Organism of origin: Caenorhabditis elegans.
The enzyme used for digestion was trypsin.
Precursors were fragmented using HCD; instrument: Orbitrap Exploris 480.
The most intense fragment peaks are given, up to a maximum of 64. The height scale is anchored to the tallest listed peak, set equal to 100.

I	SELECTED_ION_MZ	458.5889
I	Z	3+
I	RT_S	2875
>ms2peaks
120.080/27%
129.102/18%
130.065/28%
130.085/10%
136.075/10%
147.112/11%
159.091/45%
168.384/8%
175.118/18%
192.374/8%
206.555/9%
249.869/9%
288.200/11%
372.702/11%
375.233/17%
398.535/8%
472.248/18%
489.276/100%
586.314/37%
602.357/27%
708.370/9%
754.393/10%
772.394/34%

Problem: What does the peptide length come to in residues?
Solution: 12 residues.

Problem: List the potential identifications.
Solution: KGLATDWLNSLR, very strong, 99%

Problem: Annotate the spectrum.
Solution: 159.091: imm. W, 175.118: y1, 288.200: y2, 375.233: y3, 472.248: y4-NH3, 489.276: y4, 586.314: b6, 602.357: y5, 754.393: b7-H2O, 772.394: b7

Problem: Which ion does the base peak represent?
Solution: m/z 489.276 is due to y4, that is, the last 4 residues (NSLR), charge 1+.